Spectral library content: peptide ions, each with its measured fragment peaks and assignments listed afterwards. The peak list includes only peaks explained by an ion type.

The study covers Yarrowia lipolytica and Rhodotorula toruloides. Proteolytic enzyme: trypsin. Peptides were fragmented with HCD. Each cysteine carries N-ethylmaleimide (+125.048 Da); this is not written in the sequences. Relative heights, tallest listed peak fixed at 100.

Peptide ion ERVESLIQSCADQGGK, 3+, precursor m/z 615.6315
> 130.09 (3) "y1-NH3"
> 159.08 (9) "int(AD-CO)"
> 187.07 (16) "int(AD)"
> 242.15 (5) "int(IQ)"
> 261.16 (7) "y3"
> 348.69 (4) "b6-H2O 2+"
> 372.19 (6) "y4-NH3"
> 389.21 (10) "y4"
> 414.24 (3) "b7 2+"
> 500.71 (14) "y9-H2O 2+"
> 501.20 (4) "y9-NH3 2+"
> 504.24 (9) "y5"
> 514.26 (6) "b4"
> 575.28 (18) "y6"
> 583.29 (6) "b5-H2O"
> 601.29 (16) "b5"
> 609.63 (4) "precursor-H2O 3+"
> 686.38 (15) "a6"
> 696.37 (4) "b6-H2O"
> 714.38 (100) "b6"
> 799.47 (10) "a7"
> 803.34 (22) "y7"
> 827.46 (47) "b7"
> 890.37 (65) "y8"
> 955.52 (9) "b8"
> 1000.42 (6) "y9-H2O"
> 1001.40 (27) "y9-NH3"
> 1018.42 (22) "y9"
Match confidence: 0.99